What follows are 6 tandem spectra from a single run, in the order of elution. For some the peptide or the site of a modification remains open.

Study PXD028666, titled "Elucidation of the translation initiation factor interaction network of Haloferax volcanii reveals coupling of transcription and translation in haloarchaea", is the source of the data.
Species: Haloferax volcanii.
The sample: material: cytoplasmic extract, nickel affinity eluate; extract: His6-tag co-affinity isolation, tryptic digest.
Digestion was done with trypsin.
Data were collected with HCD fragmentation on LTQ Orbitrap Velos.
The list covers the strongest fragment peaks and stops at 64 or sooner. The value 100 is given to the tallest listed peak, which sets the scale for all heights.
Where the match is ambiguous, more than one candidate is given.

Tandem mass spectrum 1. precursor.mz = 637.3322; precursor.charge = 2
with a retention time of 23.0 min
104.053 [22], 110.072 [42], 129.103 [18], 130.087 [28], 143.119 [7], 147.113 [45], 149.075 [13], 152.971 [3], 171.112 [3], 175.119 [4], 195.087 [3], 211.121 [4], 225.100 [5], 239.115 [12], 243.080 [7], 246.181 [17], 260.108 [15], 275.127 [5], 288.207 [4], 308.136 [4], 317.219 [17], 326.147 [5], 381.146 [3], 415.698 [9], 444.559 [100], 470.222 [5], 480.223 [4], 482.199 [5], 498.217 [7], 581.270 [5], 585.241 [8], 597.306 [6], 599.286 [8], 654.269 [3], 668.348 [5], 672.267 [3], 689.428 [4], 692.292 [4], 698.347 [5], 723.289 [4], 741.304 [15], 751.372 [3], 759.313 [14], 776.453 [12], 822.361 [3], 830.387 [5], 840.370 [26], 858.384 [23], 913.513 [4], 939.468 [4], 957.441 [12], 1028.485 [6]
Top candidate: unassigned
Neutral mass: 1272.650 Da

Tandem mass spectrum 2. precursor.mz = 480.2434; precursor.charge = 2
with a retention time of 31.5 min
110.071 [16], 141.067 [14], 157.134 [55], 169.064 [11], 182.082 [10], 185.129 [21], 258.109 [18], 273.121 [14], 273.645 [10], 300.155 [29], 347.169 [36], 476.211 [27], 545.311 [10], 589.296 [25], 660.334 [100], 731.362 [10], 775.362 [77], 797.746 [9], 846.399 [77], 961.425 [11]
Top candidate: IADALEGRD, 99%
Neutral mass: 958.472 Da
Explained peaks: a_2 (157.134), b_2 (185.129), internal-ADA (258.109), y_2-17 (273.121), b_3 (300.155), y_3 (347.169), y_4 (476.211), y_5 (589.296), y_6 (660.334), y_7 (775.362), y_8 (846.399)

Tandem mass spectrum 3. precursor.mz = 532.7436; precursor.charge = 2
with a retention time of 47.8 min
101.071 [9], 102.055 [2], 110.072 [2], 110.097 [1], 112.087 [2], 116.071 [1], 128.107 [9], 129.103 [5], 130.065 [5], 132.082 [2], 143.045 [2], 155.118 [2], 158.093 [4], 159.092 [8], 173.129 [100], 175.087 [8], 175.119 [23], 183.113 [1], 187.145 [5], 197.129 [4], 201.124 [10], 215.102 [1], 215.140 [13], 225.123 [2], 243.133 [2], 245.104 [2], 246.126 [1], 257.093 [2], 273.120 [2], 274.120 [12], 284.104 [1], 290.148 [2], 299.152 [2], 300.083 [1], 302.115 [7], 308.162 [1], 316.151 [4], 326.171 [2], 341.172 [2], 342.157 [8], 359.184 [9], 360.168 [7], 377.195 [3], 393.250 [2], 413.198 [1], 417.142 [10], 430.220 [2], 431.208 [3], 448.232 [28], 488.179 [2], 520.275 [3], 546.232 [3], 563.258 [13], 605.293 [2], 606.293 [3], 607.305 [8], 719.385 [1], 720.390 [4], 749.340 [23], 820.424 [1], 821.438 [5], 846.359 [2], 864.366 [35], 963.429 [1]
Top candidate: TVDTEQESR, 75%
Neutral mass: 1063.473 Da
Explained peaks: imm Q (101.071), imm E (102.055), imm R-17 (112.087), y_1-17 (158.093), a_2 (173.129), y_1 (175.119), b_2-18 (183.113), b_2 (201.124), internal-VD (215.102), b_3 (316.151), b_5 (546.232), y_6 (749.340), y_7-18 (846.359), y_7 (864.366), y_8 (963.429)

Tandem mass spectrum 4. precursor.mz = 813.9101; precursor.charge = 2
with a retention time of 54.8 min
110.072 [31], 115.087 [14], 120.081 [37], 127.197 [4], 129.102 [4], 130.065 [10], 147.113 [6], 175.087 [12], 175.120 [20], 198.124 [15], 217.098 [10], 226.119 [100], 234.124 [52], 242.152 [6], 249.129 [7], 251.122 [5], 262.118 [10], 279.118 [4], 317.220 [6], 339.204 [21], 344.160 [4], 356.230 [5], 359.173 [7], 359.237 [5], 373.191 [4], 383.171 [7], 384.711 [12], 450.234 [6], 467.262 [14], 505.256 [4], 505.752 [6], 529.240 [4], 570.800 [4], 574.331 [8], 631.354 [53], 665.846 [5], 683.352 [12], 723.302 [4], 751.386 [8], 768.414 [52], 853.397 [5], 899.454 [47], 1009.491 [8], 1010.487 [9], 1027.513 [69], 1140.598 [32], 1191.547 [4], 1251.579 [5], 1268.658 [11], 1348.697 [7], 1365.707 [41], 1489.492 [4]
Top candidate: NFPQIQMHGGSAAIR, 99%
Neutral mass: 1625.806 Da
Explained peaks: imm H (110.072), imm F (120.081), y_1 (175.120), internal-PQ-28 (198.124), internal-PQ (226.119), a_2 (234.124), internal-QI (242.152), b_2 (262.118), internal-PQI (339.204), b_3 (359.173), y_3 (359.237), internal-FPQ (373.191), y_8(2+) (384.711), y_9(2+) (450.234), internal-PQIQ (467.262), y_10-18(2+) (505.256), y_10-17(2+) (505.752), y_11(2+) (570.800), y_6 (574.331), y_7 (631.354), y_13(2+) (683.352), y_8-17 (751.386), y_8 (768.414), y_9 (899.454), y_10-17 (1010.487), y_10 (1027.513), y_11 (1140.598), y_12 (1268.658), y_13-17 (1348.697), y_13 (1365.707)

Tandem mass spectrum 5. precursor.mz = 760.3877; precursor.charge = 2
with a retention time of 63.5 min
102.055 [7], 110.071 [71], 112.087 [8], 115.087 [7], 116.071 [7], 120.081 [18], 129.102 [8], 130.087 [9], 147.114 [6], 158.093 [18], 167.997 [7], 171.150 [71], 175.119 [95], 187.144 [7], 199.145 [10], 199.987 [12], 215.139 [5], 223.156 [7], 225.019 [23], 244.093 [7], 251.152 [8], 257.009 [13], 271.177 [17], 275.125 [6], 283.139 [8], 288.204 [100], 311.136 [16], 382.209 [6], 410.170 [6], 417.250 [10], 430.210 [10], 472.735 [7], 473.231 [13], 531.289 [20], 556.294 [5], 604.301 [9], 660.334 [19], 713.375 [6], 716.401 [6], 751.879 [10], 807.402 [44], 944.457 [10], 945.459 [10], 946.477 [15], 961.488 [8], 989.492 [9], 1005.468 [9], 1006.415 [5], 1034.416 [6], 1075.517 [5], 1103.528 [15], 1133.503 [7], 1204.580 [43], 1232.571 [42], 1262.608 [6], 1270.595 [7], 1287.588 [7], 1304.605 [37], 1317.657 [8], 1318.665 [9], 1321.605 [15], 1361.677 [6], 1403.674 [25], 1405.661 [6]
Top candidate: [Acetyl]-MNERFGKTPELR, 40%; else MNERFGK[Acetyl]TPELR, 10%
Neutral mass: 1518.761 Da
Explained peaks (first sequence): imm E (102.055), imm R-17 (112.087), imm F (120.081), y_1-17 (158.093), y_1 (175.119), y_2-17 (271.177), y_2 (288.204), y_3 (417.250), precursor-17(2+) (751.879), b_9 (1103.528), a_10 (1204.580), b_10 (1232.571)

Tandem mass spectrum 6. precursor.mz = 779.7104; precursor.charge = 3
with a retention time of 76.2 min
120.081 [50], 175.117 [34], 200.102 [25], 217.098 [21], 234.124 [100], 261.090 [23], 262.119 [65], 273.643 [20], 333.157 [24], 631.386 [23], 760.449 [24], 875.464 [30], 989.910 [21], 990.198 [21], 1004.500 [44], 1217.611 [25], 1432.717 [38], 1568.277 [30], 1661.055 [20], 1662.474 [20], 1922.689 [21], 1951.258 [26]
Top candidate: NFAQAMELSQNVEDEQSLKR, 90%
Neutral mass: 2336.109 Da
Explained peaks: imm F (120.081), y_1 (175.117), internal-AQ (200.102), a_2 (234.124), internal-ME (261.090), b_2 (262.119), b_3 (333.157), y_5 (631.386), y_6 (760.449), y_7 (875.464), y_8 (1004.500), y_10 (1217.611), y_12 (1432.717)